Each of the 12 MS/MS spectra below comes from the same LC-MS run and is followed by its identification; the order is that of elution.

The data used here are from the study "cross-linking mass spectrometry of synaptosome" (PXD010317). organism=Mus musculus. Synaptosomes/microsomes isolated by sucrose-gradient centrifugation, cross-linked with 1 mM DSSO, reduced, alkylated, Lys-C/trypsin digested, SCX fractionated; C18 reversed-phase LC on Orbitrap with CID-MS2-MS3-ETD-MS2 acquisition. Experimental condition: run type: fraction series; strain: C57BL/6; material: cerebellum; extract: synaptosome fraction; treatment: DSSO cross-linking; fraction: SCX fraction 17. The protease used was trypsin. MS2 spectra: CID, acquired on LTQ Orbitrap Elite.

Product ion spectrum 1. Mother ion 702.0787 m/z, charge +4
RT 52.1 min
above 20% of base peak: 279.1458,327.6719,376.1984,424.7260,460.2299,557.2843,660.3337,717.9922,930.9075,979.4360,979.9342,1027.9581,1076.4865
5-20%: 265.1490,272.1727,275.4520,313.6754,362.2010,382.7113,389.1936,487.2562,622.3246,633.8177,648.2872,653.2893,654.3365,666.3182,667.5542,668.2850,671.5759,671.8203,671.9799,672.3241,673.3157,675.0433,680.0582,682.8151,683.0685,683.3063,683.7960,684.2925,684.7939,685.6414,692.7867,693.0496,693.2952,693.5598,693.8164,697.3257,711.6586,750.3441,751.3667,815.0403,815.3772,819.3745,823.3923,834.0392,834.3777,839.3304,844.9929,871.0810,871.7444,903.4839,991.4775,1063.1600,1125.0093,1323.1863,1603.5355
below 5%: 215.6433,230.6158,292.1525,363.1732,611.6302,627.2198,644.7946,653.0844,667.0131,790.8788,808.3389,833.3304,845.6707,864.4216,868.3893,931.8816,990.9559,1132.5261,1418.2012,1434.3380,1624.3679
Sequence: GHPAPPPPPPPQEEEEEERGEC(+57.02)LAR
Probability: 0.90
Cleavages seen: 8 of 24 | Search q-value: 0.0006 | From protein: Amyloid-beta A4 precursor protein-binding family A member 1 (Apba1, B2RUJ5) | Taxon: Mus musculus
Matched peaks:
  230.6158 b5++
  279.1458 b6++
  327.6719 b7++
  376.1984 b8++
  424.7260 b9++
  460.2299 b5+
  557.2843 b6+
  653.2893 y16+++
  654.3365 b7+
  685.6414 y17+++
  717.9922 y18+++
  750.3441 y19+++
  815.0403 y21+++
  815.3772 y21+++ iso1
  871.0810 y23+++
  930.9075 y15++
  979.4360 y16++
  979.9342 y16++ iso1
  1027.9581 y17++
  1076.4865 y18++
  1125.0093 y19++

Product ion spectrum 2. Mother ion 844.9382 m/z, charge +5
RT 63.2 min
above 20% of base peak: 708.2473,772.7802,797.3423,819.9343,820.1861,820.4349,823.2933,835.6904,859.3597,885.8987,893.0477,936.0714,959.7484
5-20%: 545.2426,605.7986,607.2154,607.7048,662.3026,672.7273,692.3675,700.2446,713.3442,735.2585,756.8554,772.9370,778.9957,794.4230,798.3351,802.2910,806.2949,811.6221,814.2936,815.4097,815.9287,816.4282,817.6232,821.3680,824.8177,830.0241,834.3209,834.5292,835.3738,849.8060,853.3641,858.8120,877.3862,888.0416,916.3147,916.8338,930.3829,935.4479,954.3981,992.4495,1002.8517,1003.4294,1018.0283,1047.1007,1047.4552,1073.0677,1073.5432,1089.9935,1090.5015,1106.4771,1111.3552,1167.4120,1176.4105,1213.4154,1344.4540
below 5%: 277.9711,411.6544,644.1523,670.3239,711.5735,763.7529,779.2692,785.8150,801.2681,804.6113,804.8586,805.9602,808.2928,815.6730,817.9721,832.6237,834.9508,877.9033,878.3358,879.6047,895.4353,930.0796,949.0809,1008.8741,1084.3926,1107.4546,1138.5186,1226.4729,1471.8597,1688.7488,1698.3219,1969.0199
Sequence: DLHDDDEDEEMAETADGDSM(+15.99)NVEESSQGSTTSDHLQHK
Probability: 0.90
Cleavages seen: 14 of 37 | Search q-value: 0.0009
Matched peaks:
  411.6544 b7-H2O++
  605.7986 y11++
  607.2154 b10++
  672.7273 b11++
  708.2473 b12++
  713.3442 y13++
  756.8554 y14++
  763.7529 b13-H2O++
  772.7802 b13++
  797.3423 y22+++
  814.2936 b14-H2O++
  821.3680 y15++
  823.2933 b14++
  835.6904 y23+++
  849.8060 b15-H2O++
  858.8120 b15++
  859.3597 y24+++
  877.3862 y16-NH3++
  885.8987 y16++
  893.0477 y25+++
  916.3147 b16++
  935.4479 y17++
  936.0714 y26+++
  959.7484 y27+++
  992.4495 y18++
  1003.4294 y28+++
  1167.4120 b21-H2O++
  1176.4105 b21++
  1213.4154 b10+
  1344.4540 b11+

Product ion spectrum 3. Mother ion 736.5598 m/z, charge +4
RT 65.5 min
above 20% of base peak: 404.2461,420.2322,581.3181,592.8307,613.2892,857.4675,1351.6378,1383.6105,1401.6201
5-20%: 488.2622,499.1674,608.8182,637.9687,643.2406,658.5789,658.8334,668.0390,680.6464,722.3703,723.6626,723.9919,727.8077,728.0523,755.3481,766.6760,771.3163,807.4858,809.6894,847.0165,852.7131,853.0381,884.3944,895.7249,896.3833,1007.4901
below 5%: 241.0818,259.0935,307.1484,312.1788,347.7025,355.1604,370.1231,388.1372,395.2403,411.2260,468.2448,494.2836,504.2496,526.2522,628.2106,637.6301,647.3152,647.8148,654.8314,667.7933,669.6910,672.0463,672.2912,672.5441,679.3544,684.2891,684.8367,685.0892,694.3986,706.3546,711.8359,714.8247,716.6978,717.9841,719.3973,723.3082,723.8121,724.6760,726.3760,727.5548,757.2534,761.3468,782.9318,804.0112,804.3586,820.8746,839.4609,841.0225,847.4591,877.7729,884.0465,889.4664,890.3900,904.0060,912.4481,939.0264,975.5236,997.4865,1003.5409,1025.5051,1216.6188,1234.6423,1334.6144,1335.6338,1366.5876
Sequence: EEEEEEEENRMSEEAERQYQQNK
Probability: 0.99
Cleavages seen: 11 of 22 | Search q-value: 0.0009
Matched peaks:
  241.0818 b2-H2O+
  259.0935 b2+
  370.1231 b3-H2O+
  388.1372 b3+
  499.1674 b4-H2O+
  628.2106 b5-H2O+
  637.6301 y15+++
  637.9687 y15+++ iso1
  643.2406 b10-H2O++
  647.3152 y10++
  647.8148 y10++ iso1
  672.0463 y21++++
  672.2912 y21++++ iso1
  672.5441 y21++++ iso2
  680.6464 y16+++
  711.8359 y11++
  723.6626 y17+++
  723.9919 y17+++ iso1
  755.3481 y12++
  757.2534 b6-H2O+
  766.6760 y18+++
  809.6894 y19+++
  820.8746 y13++
  852.7131 y20+++
  895.7249 y21+++

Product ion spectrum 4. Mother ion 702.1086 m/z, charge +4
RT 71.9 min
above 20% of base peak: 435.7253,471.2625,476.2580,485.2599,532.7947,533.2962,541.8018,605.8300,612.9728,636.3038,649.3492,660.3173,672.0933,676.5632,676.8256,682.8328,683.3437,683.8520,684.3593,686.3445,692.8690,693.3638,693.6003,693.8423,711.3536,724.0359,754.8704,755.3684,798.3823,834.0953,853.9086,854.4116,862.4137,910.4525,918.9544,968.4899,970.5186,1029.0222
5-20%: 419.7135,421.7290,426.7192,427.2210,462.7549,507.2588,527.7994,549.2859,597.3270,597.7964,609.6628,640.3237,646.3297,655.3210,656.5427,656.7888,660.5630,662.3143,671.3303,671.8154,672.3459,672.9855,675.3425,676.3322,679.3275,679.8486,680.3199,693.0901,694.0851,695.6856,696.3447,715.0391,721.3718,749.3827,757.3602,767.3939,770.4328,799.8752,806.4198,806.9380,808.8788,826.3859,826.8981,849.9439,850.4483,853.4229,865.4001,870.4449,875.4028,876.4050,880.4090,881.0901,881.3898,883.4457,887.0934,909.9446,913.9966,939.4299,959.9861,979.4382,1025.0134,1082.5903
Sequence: GTGREQQIVIQSSGGLSKDDIENM(+15.99)VK
Probability: 0.99
Cleavages seen: 15 of 25 | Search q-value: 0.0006 | From protein: Stress-70 protein, mitochondrial (Hspa9, P38647) | Taxon: Mus musculus
Matched peaks:
  426.7192 b8-H2O++
  435.7253 b8++
  476.2580 b9-H2O++
  485.2599 b9++
  507.2588 y4+
  532.7947 b10-H2O++
  533.2962 b10-NH3++
  541.8018 b10++
  597.3270 b11-NH3++
  597.7964 y10++
  605.8300 b11++
  609.6628 b18+++
  612.9728 y17+++
  636.3038 y5+
  649.3492 b12++
  682.8328 y12++
  683.8520 b13-H2O++
  684.3593 b13-NH3++
  686.3445 b20+++
  692.8690 b13++
  711.3536 y13++
  721.3718 b14++
  724.0359 b21+++
  749.3827 y6+
  754.8704 y14++
  755.3684 y14++ iso1
  757.3602 b7+
  798.3823 y15++
  806.4198 b16++
  849.9439 b17++
  853.4229 b8-NH3+
  853.9086 y16-NH3++
  854.4116 y16-NH3++ iso1
  862.4137 y16++
  870.4449 b8+
  887.0934 b25+++
  909.9446 y17-H2O++
  910.4525 y17-NH3++
  913.9966 b18++
  918.9544 y17++
  959.9861 y18-NH3++
  968.4899 y18++
  979.4382 y8+
  1025.0134 y19++
  1029.0222 b20++
  1082.5903 b10+

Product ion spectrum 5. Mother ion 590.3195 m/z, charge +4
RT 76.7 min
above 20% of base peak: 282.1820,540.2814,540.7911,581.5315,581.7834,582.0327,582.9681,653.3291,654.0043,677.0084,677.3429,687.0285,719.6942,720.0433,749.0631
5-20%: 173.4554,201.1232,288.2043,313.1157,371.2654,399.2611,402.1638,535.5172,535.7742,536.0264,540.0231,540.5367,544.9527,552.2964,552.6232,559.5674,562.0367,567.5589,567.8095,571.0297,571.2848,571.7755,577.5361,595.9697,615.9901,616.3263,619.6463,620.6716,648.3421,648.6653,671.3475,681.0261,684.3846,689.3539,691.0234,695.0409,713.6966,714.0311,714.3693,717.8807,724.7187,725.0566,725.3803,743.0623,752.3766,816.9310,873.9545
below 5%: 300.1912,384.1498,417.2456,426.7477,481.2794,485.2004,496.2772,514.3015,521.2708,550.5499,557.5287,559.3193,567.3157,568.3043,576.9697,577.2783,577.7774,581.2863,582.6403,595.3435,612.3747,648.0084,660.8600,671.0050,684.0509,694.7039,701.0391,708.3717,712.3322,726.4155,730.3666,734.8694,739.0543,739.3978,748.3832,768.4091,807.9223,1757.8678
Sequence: ISVVNVNPTNIRPHSDTPEIR
Probability: 0.99
Cleavages seen: 14 of 20 | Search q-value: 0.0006 | From protein: Traf2 and NCK-interacting protein kinase (Tnik, P83510) | Taxon: Mus musculus
Matched peaks:
  201.1232 b2+
  282.1820 b3-H2O+
  288.2043 y2+
  300.1912 b3+
  371.2654 a4+
  399.2611 b4+
  417.2456 y3+
  496.2772 b5-NH3+
  514.3015 y4+
  544.9527 y14+++
  582.9681 y15+++
  595.3435 b6-NH3+
  612.3747 b6+
  615.9901 y16+++
  616.3263 y16+++ iso1
  648.0084 b18+++
  648.3421 b18+++ iso1
  654.0043 y17+++
  660.8600 y11++
  687.0285 y18+++
  691.0234 b19+++
  717.8807 y12++
  720.0433 y19+++
  726.4155 b7+
  730.3666 y6+
  749.0631 y20+++
  768.4091 y13++
  807.9223 y14-H2O++
  816.9310 y14++
  873.9545 y15++

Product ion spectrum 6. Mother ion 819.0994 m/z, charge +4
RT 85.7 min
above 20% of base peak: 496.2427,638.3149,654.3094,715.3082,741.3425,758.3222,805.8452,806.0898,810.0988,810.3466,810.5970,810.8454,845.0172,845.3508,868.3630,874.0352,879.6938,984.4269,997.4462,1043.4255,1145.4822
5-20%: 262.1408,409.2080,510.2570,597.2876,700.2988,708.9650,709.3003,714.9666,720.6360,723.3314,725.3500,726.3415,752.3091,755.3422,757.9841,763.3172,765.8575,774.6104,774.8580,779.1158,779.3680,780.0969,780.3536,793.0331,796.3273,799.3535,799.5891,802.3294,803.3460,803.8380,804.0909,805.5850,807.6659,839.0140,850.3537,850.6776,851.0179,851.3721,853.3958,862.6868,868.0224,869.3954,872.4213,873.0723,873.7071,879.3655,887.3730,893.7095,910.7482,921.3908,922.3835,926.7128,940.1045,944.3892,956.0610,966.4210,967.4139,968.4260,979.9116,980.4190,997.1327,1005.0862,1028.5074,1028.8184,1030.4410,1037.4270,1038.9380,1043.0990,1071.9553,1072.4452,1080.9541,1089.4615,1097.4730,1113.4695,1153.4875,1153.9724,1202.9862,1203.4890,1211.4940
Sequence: M(+15.99)TVAHM(+15.99)WFDNQIHEADTTEDQSGTSFDK
Probability: 0.90
Cleavages seen: 13 of 27 | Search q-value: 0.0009 | From protein: Sodium/potassium-transporting ATPase subunit alpha-3 (Atp1a3, Q6PIC6) | Taxon: Mus musculus
Matched peaks:
  262.1408 y2+
  409.2080 y3+
  496.2427 y4+
  597.2876 y5+
  654.3094 y6+
  723.3314 y7-H2O+
  741.3425 y7+
  802.3294 b20+++
  845.0172 b21+++
  845.3508 b21+++ iso1
  869.3954 y8+
  874.0352 b22+++
  922.3835 b15++
  926.7128 b24+++
  966.4210 y9-H2O+
  967.4139 y9-NH3+
  979.9116 b16++
  980.4190 b16++ iso1
  984.4269 y9+
  1030.4410 b17++
  1043.0990 b27+++
  1043.4255 b27+++ iso1
  1071.9553 b18-H2O++
  1072.4452 b18-NH3++
  1080.9541 b18++
  1113.4695 y10+
  1145.4822 b19++
  1202.9862 b20++
  1203.4890 b20++ iso1

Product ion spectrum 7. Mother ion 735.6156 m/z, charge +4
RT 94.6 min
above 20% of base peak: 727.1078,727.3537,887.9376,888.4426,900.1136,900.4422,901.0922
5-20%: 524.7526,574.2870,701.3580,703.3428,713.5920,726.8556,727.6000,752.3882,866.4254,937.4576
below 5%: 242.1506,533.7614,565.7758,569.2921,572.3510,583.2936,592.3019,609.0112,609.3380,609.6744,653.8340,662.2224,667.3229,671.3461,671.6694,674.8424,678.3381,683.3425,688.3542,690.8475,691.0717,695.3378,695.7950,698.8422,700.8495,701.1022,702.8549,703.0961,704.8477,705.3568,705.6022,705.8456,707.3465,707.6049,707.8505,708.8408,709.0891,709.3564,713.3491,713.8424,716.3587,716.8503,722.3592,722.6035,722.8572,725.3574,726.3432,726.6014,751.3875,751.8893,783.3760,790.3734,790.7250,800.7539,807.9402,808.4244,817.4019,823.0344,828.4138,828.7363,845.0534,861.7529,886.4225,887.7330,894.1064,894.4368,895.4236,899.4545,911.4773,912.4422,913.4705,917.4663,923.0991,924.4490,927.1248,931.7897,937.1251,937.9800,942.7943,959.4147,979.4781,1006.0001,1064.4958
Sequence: IQTNNNPFHVPIEEQRGDYDLNAVR
Probability: 0.90
Cleavages seen: 11 of 24 | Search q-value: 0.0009 | From protein: Transcription factor p65 (Rela, Q04207) | Taxon: Mus musculus
Matched peaks:
  242.1506 b2+
  524.7526 b9-H2O++
  533.7614 b9++
  572.3510 y5+
  574.2870 b10-H2O++
  583.2936 b10++
  592.3019 y15+++
  653.8340 y11++
  667.3229 b6-H2O+
  688.3542 b12++
  707.3465 y24++++
  709.3564 y12-H2O++
  752.3882 y19+++
  817.4019 b14++
  828.4138 y21+++
  866.4254 y22+++
  887.9376 y15++
  888.4426 y15++ iso1
  900.1136 y23+++
  900.4422 y23+++ iso1
  937.4576 y16++
  942.7943 y24+++
  979.4781 b17-NH3++
  1006.0001 y17++

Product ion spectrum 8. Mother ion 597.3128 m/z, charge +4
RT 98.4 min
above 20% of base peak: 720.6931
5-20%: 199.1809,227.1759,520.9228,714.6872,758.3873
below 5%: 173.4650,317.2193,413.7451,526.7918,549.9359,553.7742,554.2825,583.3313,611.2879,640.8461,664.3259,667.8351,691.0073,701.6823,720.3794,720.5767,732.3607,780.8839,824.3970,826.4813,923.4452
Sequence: LLGLRGESPELDLSYSHSDLGK
Probability: 0.90
Cleavages seen: 10 of 21 | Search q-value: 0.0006 | From protein: Myelin-associated glycoprotein (Mag, P20917) | Taxon: Mus musculus
Matched peaks:
  199.1809 a2+
  227.1759 b2+
  317.2193 y3+
  413.7451 b8++
  520.9228 y14+++
  526.7918 b10++
  549.9359 y15+++
  553.7742 y10++
  583.3313 b11++
  611.2879 y11++
  640.8461 b12++
  667.8351 y12++
  701.6823 y19+++
  720.6931 y20+++
  732.3607 y13++
  758.3873 y21+++
  780.8839 y14++
  824.3970 y15++
  826.4813 b8+

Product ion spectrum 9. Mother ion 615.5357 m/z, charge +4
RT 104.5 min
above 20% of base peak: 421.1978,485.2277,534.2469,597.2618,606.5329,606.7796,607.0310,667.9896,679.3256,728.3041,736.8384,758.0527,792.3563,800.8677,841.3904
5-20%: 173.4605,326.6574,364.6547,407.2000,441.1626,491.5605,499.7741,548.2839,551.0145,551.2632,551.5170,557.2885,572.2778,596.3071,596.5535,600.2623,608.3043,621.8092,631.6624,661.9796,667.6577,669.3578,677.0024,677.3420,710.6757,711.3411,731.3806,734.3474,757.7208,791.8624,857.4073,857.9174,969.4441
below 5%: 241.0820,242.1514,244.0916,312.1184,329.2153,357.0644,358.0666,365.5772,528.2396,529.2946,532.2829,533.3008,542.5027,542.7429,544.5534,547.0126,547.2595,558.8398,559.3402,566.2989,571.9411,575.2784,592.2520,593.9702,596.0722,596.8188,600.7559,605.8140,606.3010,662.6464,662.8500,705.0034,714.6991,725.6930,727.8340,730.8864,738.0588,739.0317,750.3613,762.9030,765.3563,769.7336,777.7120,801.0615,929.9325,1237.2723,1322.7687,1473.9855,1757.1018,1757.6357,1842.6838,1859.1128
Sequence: EEAERMLQDDEDTVHLPFER
Probability: 0.99
Cleavages seen: 12 of 19 | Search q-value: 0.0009 | From protein: Sodium bicarbonate cotransporter 3 (Slc4a7, Q8BTY2) | Taxon: Mus musculus
Matched peaks:
  241.0820 b2-H2O+
  242.1514 int LQ
  244.0916 int QD
  312.1184 b3-H2O+
  364.6547 b6-H2O++
  421.1978 b7-H2O++
  441.1626 b4-H2O+
  485.2277 b8-H2O++
  491.5605 y12+++
  499.7741 y8++
  529.2946 int RMLQ
  534.2469 y13+++
  542.7429 b9-H2O++
  548.2839 y4+
  551.0145 y18++++
  551.2632 y18++++ iso1
  551.5170 y18++++ iso2
  557.2885 y9++
  571.9411 y14+++
  597.2618 b5-H2O+
  600.2623 b15+++
  621.8092 y10++
  667.6577 y16+++
  667.9896 y16+++ iso1
  679.3256 y11++
  710.6757 y17+++
  727.8340 y12-H2O++
  728.3041 b6-H2O+
  734.3474 y18+++
  736.8384 y12++
  791.8624 y13-H2O++
  792.3563 y13-NH3++
  800.8677 y13++
  841.3904 b7-H2O+
  857.4073 y14++
  969.4441 b8-H2O+

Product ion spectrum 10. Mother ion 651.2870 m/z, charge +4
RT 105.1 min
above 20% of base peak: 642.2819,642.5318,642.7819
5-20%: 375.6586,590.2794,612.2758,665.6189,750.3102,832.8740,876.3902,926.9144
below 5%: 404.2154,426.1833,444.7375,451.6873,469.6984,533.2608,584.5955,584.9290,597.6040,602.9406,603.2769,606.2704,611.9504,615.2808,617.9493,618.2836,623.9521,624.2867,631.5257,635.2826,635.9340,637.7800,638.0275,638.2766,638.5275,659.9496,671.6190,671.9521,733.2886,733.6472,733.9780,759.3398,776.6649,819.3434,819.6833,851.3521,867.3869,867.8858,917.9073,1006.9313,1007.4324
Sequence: DSMDELFSHRGEIFSTC(+57.02)GEEQK
Probability: 0.90
Cleavages seen: 10 of 21 | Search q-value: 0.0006 | From protein: Microtubule-actin cross-linking factor 1, isoforms 6/7 (Macf1, Q69ZZ9) | Taxon: Mus musculus
Matched peaks:
  375.6586 y6++
  404.2154 y3+
  426.1833 y7++
  469.6984 y8++
  533.2608 y4+
  584.5955 b15+++
  584.9290 b15+++ iso1
  590.2794 y5+
  618.2836 b16+++
  638.2766 b11++
  671.6190 b17+++
  671.9521 b17+++ iso1
  733.2886 y6-NH3+
  733.6472 b19+++
  733.9780 b19+++ iso1
  750.3102 y6+
  759.3398 b13++
  776.6649 b20+++
  819.3434 b21+++
  819.6833 b21+++ iso1
  832.8740 b14++
  851.3521 y7+
  867.3869 b15-H2O++
  867.8858 b15-H2O++ iso1
  876.3902 b15++
  917.9073 b16-H2O++
  926.9144 b16++
  1006.9313 b17++
  1007.4324 b17++ iso1

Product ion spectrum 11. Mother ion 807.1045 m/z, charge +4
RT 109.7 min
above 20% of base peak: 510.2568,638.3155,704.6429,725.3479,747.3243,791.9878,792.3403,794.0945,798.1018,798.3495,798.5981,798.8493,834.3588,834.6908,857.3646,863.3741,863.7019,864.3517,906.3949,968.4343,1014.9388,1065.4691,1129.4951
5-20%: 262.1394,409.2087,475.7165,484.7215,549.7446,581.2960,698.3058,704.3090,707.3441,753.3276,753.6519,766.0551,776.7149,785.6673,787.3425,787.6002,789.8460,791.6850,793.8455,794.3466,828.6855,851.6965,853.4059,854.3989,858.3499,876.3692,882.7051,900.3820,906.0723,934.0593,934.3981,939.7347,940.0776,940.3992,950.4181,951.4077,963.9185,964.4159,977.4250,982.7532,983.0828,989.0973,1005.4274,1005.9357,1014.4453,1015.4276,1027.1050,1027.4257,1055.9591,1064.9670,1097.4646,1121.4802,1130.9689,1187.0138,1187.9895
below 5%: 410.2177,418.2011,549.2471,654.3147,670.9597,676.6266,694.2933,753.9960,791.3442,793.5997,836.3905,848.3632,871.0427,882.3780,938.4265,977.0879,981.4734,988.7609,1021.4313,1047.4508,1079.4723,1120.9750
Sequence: MTVAHMWFDNQIHEADTTEDQSGATFDK
Probability: 0.99
Cleavages seen: 14 of 27 | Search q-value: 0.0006 | From protein: Sodium/potassium-transporting ATPase subunit alpha-2 (Atp1a2, Q6PIE5) | Taxon: Mus musculus
Matched peaks:
  262.1394 y2+
  409.2087 y3+
  418.2011 y8-H2O++
  475.7165 y9-H2O++
  484.7215 y9++
  510.2568 y4+
  549.2471 y10++
  549.7446 y10++ iso1
  581.2960 y5+
  638.3155 y6+
  676.6266 b17+++
  707.3441 y7-H2O+
  725.3479 y7+
  753.3276 b19+++
  798.8493 y15-H2O++
  834.3588 b21+++
  834.6908 b21+++ iso1
  836.3905 y8-NH3+
  853.4059 y8+
  863.3741 b22+++
  863.7019 b22+++ iso1
  876.3692 y16++
  882.3780 b23+++
  882.7051 b23+++ iso1
  906.3949 b15++
  939.7347 b25+++
  940.0776 b25+++ iso1
  950.4181 y9-H2O+
  951.4077 y9-NH3+
  963.9185 b16++
  964.4159 b16++ iso1
  968.4343 y9+
  988.7609 b26+++
  989.0973 b26+++ iso1
  1005.4274 b17-H2O++
  1005.9357 b17-NH3++
  1014.4453 b17++
  1014.9388 b17++ iso1
  1027.1050 b27+++
  1055.9591 b18-H2O++
  1064.9670 b18++
  1065.4691 b18++ iso1
  1079.4723 y10-H2O+
  1097.4646 y10+
  1120.9750 b19-NH3++
  1121.4802 b19-NH3++ iso1
  1129.4951 b19++
  1187.0138 b20++

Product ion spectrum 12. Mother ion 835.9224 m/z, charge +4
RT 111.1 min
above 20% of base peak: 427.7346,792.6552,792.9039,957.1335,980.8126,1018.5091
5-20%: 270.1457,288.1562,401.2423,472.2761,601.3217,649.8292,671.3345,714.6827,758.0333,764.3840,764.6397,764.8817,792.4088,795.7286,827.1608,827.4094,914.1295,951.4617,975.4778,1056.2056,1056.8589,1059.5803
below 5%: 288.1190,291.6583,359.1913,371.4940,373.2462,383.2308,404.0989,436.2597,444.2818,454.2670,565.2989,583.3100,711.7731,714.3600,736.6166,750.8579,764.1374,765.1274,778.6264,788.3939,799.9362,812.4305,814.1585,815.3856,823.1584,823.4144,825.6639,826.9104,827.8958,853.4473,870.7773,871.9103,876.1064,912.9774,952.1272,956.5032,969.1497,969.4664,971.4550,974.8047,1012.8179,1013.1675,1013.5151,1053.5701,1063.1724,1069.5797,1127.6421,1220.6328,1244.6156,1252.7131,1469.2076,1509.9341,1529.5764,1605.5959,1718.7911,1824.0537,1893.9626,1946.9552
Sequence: SSLLAENQILMERLNQSDSIEDPNSPAGRR
Probability: 0.90
Cleavages seen: 16 of 29 | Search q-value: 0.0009 | From protein: Protein Hook homolog 3 (Hook3, Q8BUK6) | Taxon: Mus musculus
Matched peaks:
  270.1457 b3-H2O+
  288.1562 b3+
  373.2462 a4+
  383.2308 b4-H2O+
  401.2423 b4+
  427.7346 y8++
  444.2818 a5+
  454.2670 b5-H2O+
  472.2761 b5+
  583.3100 b6-H2O+
  601.3217 b6+
  649.8292 y12++
  671.3345 y18+++
  714.3600 y19+++
  750.8579 y14++
  758.0333 y20+++
  764.1374 y27++++
  764.3840 y27++++ iso1
  764.6397 y27++++ iso2
  792.4088 y28++++
  792.6552 y28++++ iso1
  792.9039 y28++++ iso2
  795.7286 y21+++
  799.9362 b14++
  814.1585 y29++++
  871.9103 y16++
  876.1064 y23+++
  914.1295 y24+++
  956.5032 b9+
  957.1335 y25+++
  980.8126 y26+++
  1013.5151 b18-NH3++
  1018.5091 y27+++
  1056.2056 b29+++
  1069.5797 b10+